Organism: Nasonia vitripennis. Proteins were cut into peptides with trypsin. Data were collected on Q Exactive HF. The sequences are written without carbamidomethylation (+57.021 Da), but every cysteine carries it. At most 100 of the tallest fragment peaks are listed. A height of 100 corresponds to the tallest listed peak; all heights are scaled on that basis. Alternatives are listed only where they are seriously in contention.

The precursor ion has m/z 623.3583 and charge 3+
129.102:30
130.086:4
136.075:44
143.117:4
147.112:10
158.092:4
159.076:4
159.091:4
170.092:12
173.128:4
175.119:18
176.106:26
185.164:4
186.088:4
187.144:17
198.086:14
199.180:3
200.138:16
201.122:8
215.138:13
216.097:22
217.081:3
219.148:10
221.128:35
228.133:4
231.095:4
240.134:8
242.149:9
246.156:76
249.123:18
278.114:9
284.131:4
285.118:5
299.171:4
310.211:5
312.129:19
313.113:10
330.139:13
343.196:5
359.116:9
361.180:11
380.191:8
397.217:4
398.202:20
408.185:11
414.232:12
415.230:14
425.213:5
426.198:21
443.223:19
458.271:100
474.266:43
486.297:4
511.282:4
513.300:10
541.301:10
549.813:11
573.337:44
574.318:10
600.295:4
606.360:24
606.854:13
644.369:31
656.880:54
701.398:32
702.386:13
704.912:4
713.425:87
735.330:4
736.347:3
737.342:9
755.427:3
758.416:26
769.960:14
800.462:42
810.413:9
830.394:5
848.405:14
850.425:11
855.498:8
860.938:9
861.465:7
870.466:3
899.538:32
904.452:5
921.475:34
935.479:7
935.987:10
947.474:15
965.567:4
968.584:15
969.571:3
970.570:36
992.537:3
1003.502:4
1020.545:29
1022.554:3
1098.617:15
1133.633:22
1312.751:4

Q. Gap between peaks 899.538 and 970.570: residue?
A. Measured gap 71.032 versus residue mass 71.037: a match to alanine (A).

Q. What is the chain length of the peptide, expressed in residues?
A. It contains 18 residues.

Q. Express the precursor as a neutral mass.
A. Mass (neutral) 1867.053 Da, computed as (m/z − 1.00728) × 3.

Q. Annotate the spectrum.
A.
y1+ +R	175.12
y4+ +PVS	458.27
y6+ +KD	701.40
y7+ +V	800.46
y8+ +V	899.54
y9+ +A	970.57
y10+ +Q	1098.62
y10++	549.81
y11++ +L	606.36
y12+ +T	1312.75
y12++	656.88
y13++ +I	713.43
y14++ +I	769.96
b3+ +GGT	216.10
b4+ +N	330.14
b5+ +I	443.22
y1-NH3+	158.09
y4-NH3++	221.13
y10-NH3++	541.30
y13-NH3++	704.91
b3-H2O+	198.09
b4-H2O+	312.13
b4-NH3+	313.11
b5-H2O+	425.21
b5-NH3+	426.20
a5+	415.23
internal GT	159.08
internal IT-CO	187.14
internal NI-CO	200.14
internal IT	215.14
internal NI	228.13
internal LQ	242.15
internal QAV	299.17
internal TLQ	343.20
internal TLQA	414.23

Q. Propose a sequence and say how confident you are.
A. GGTNIITLQAVVKDPVSR, probability 99%
Apparently also in the isolation window: FTDDQKIVYNAVLDAR (3+), giving y2+ 246.16, b2+ 249.12, y3+ 361.18, y4+ 474.27, y5+ 573.34, y6+ 644.37, b6+ 735.33, y7+ 758.42, y8+ 921.48, b8+ 947.47, y9+ 1020.55, y10+ 1133.63